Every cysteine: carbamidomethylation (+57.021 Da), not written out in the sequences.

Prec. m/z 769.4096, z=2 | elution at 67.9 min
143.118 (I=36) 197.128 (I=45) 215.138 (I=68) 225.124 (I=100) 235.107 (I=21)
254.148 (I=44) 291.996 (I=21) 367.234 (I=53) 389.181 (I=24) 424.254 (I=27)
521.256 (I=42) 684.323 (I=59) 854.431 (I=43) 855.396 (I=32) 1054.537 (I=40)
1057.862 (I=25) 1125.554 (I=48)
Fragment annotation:
- 521.256: y5
- 684.323: y6
- 854.431: y8
- 1054.537: y10
- 225.124: b2-H2O
- 215.138: a2
Suggested sequence: ELGIATVAVYSTADK
Reliability: 90%
Molecular formula: C68H112N16O24
Monoisotopic mass: 1536.8035 Da
Precursor mass error: +0.7 ppm
Explained intensity: 48%
Bonds covered: 4 of 14
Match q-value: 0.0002
Organism: Streptococcus pneumoniae
Stretches of unproven order: E1-A5, T6-V7, A8-V9, S11-K15

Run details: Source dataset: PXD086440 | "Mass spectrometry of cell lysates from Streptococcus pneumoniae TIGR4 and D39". Species listed for the study: Streptococcus pneumoniae TIGR4 and Streptococcus pneumoniae D39. The sample: strain: TIGR4; genotype: wild type; material: cell lysate; extract: size-exclusion fractions 4-5, >10 kDa, SDS-PAGE band. The proteins underwent trypsin digestion. The data come from Q Exactive HF.